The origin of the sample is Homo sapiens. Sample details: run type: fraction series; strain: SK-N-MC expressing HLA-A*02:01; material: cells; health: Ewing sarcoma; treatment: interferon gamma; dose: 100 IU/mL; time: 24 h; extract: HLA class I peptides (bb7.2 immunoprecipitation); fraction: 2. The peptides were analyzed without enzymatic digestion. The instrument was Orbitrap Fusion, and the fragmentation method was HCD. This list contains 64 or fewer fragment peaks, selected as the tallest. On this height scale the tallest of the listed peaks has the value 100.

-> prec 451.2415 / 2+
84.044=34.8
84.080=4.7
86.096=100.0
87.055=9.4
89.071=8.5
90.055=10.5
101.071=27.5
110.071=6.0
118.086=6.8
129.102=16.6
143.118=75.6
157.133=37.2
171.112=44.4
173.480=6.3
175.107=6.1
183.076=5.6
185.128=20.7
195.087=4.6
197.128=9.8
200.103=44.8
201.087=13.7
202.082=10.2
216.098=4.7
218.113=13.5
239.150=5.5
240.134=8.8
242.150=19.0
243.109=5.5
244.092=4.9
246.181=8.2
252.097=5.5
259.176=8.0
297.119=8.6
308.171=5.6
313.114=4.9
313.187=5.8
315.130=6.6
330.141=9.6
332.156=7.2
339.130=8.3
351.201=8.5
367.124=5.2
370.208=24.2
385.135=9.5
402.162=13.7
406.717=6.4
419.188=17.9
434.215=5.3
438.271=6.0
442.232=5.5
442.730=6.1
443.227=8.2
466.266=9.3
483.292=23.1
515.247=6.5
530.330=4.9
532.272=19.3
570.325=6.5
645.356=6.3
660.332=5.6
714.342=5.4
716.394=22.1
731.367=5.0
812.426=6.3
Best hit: GLAQISNQA 0.99
Chemical formula: C37H64N12O14; Calculated monoisotopic mass: 900.4665 Da; Precursor mass error: +2.2 ppm; Bond coverage: 7 of 8; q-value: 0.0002; Species: Homo sapiens; Order not fixed by the main ion series: G1-L2
Interpreted peaks:
Q-NH3 immonium 84.044
L/I immonium 86.096
N immonium 87.055
y1 90.055
Q immonium 101.071
a2 143.118
internal LA-CO 157.133
b2 171.112
internal LA 185.128
y2-H2O 200.103
y2-NH3 201.087
internal SN 202.082
y2 218.113
b3 242.150
internal NQ 243.109
internal LAQ 313.187
y3-NH3 315.130
internal SNQ 330.141
y3 332.156
b4 370.208
y4-NH3 402.162
y4 419.188
prec-H2O++ 442.232
prec-NH3++ 442.730
internal QISN 443.227
b5-NH3 466.266
b5 483.292
y5-NH3 515.247
y5 532.272
b6 570.325
y6 660.332
y7-NH3 714.342
y7 731.367
b8 812.426